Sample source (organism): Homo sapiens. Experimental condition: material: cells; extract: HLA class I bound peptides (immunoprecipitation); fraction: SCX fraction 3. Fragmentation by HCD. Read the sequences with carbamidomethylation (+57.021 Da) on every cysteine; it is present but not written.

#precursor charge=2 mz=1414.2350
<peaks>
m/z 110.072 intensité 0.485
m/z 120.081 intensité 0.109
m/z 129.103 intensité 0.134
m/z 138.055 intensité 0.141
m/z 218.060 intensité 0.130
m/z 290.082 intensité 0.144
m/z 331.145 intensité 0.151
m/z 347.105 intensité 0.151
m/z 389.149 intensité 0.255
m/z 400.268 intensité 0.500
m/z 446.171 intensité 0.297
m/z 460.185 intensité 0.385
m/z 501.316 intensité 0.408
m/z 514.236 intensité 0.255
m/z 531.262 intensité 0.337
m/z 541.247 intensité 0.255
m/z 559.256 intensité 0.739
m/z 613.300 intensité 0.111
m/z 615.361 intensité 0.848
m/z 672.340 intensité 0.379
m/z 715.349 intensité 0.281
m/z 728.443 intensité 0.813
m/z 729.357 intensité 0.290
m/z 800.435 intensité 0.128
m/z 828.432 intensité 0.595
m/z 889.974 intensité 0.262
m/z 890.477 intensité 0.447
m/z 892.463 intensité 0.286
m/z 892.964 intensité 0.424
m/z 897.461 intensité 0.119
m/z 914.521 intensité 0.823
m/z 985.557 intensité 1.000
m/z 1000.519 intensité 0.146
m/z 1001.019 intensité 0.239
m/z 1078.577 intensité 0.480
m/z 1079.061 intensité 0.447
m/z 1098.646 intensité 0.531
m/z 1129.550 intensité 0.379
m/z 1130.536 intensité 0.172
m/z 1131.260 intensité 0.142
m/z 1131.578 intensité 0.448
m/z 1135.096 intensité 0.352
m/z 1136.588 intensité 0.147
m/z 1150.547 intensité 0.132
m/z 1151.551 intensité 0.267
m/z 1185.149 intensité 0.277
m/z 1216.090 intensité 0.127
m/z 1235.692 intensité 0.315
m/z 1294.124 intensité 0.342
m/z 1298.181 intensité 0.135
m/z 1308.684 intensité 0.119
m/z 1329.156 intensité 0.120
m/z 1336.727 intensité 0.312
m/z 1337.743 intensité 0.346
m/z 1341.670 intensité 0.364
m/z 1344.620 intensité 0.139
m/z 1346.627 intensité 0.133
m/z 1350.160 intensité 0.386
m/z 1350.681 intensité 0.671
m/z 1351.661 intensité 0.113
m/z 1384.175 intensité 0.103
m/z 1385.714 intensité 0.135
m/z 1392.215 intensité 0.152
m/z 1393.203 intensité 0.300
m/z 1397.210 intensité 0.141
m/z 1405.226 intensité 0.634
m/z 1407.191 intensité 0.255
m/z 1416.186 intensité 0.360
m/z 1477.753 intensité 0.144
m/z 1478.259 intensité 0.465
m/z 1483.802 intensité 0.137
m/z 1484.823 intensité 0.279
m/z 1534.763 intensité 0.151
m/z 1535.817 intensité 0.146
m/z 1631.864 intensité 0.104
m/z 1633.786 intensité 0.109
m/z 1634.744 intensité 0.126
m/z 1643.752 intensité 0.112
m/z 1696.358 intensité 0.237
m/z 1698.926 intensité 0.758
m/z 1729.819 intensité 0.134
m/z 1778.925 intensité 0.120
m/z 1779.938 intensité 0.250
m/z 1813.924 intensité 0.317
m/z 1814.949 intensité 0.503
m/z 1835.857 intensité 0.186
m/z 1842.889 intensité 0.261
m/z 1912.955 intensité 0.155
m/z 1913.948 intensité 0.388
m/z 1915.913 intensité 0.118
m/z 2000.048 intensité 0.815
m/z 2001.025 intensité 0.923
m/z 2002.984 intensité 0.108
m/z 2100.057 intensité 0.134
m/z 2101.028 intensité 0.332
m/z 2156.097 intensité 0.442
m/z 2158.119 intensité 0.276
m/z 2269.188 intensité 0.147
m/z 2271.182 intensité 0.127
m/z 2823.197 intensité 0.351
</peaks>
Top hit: LGCEVLGVSVDSQFTHLAWINTPRK
Est. probability: 99%
Molecular formula: C126H199N35O37S | Precursor error: +2.4 ppm | Intensity explained: 54% | Source protein: Peroxiredoxin-2 (PRDX2, P32119) | Residues: 68-92 | Neutral mass: 2826.455 Da | Order taken from the database: L1-G2, S9-V10, S12-Q13, P23-K25
Explained peaks:
400.27  y3
501.32  y4
615.36  y5
728.44  y6
914.52  y7
985.56  y8
1098.65  y9
1235.69  y10
1336.73  y11
1483.80  y12
1698.93  y14
1813.92  y15
2000.05  y17
1000.52  y17++
2156.10  y19
1078.58  y19++
2269.19  y20
1135.10  y20++
1329.16  y23++
331.15  b3
460.19  b4
559.26  b5
672.34  b6
729.36  b7
828.43  b8
1129.55  b11
1344.62  b13
1729.82  b16
1842.89  b17
1913.95  b18
2100.06  b19
129.10  y1-H2O
541.25  b5-H2O
897.46  b9-H2O
531.26  a5
800.44  a8
1405.23  precursor-H2O++
218.06  int. GC
290.08  int. CE
389.15  int. CEV
446.17  int. GCEV
110.07  imm H
120.08  imm F
1001.02  y17++ isotope